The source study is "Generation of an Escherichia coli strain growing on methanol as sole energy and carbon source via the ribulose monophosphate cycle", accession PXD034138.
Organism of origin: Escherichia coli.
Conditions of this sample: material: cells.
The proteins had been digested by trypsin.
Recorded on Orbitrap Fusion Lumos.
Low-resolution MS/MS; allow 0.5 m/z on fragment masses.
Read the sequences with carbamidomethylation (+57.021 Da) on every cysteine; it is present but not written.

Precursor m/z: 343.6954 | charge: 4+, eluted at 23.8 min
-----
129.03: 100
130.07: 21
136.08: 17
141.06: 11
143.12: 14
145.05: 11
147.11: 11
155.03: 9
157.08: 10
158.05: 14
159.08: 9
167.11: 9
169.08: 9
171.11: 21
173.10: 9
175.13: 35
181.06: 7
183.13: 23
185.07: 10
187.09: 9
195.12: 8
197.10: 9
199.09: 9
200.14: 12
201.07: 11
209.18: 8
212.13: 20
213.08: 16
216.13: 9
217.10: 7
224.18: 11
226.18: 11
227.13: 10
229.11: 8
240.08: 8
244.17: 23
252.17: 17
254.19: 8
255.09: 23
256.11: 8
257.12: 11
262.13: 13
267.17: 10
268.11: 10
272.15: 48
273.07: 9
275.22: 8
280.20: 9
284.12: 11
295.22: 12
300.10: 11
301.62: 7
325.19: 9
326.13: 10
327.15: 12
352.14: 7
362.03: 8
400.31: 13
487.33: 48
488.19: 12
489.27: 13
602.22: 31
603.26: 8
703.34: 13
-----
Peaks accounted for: 175.13: y1, 272.15: y2, 400.31: y3, 487.33: y4, 602.22: y5, 301.62: y5^2, 703.34: y6, 200.14: b2, 158.05: y1-NH3, 254.19: y2-H2O, 183.13: b2-NH3, 295.22: b3-H2O, 157.08: y1-H2O or b3^2, 488.19: y4 isotope, 603.26: y5 isotope
Suggested sequence: AKLGEVATDSKPR (near certain)
Chemical formula: C58H102N18O20 | Calculated monoisotopic mass: 1370.7518 Da | Share of listed intensity explained: 31% | Bonds covered: 7 of 12 | Species: Escherichia coli